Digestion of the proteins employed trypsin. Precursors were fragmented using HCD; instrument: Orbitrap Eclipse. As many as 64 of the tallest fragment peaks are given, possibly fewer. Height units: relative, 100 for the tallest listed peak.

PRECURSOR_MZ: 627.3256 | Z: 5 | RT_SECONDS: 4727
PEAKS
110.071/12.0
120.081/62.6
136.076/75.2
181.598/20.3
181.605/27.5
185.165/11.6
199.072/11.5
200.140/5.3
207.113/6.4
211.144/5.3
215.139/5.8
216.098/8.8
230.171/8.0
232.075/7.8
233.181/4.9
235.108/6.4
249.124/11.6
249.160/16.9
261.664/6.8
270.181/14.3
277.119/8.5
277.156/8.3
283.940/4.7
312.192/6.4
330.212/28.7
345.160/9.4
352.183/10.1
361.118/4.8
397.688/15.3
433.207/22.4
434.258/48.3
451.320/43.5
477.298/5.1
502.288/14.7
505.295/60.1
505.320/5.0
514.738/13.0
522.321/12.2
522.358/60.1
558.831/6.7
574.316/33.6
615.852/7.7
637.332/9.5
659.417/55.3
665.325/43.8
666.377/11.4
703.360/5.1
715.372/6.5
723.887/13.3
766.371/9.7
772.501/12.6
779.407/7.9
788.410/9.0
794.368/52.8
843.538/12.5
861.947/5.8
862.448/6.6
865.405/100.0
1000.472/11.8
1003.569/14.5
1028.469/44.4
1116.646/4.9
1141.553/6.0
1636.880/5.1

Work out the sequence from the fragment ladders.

For the precursor at m/z 627.3256 in charge state 5+, the neutral mass is 3131.592 Da.

The y series goes from the C-terminus, and its starting value is water plus a proton (19.018):
y1 451.320: +432.302 = K(+304.21)
y2 522.358: +71.038 = A
y3 659.417: +137.059 = H
y4 772.501: +113.084 = L/I
y5 843.538: +71.037 = A
y6 1003.569: +160.031 = C(+57.02)
y7 1116.646: +113.077 = L/I
Gap between the last y ion and the whole peptide (MH+): 2015.95 = a gap, left open

From a start of one proton (1.007), the b ions read from the N-terminal end:
b1 434.258: +433.251 = E with the terminal +304.21
b2 505.295: +71.037 = A
b3 665.325: +160.030 = C(+57.02)
b4 794.368: +129.043 = E
b5 865.405: +71.037 = A
b6 1028.469: +163.064 = Y
b7 1141.553: +113.084 = L/I

Given the precursor mass, the b ion at 1141.553 and the y ion at 1116.646 break bonds that are 875.41 apart: a gap, left open

Combined: [TMTpro]-EAC[Carbamidomethyl]EAYL[875.41 Da]LC[Carbamidomethyl]ALHAK[TMTpro]. These steps give only the mass of each gap. Any L could be I.

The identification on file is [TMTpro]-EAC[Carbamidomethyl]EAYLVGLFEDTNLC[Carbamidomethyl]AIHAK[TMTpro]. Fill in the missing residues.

875.41 Da is VGLFEDTN, whose residues add up to 875.402.
Its calculated mass is 3131.592 Da, and the precursor gives 3131.592.

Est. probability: 0.99
Peak annotations:
ion	m/z
b5	865.405
imm(Y)	136.076
imm(F)	120.081
b2	505.295
y2	522.358
y3	659.417
b4	794.368
b1	434.258
b6	1028.469
b3	665.325
y1	451.320
y3^2	330.212
YL-CO internal	249.160
y6^2	502.288
y6	1003.569
LVG internal	270.181
y10^2	723.887
y4	772.501
y5	843.538
imm(H)	110.071
a6	1000.472
FE-CO internal	249.124
y9^2	666.377
a4	766.371
a3	637.332
LC[Carbamidomethyl]A internal	345.160
y11^2	788.410
TN internal	216.098
FE internal	277.119
YL internal	277.156
y11-H2O^2	779.407
AC[Carbamidomethyl] internal	232.075
y8^2	615.852
y7^2	558.831
y12^2 M+1	862.448
y10-NH3^2	715.372
AY internal	235.108
AY-CO internal	207.113
b7	1141.553
y12^2	861.947
a2	477.298
y7	1116.646
AC[Carbamidomethyl]E internal	361.118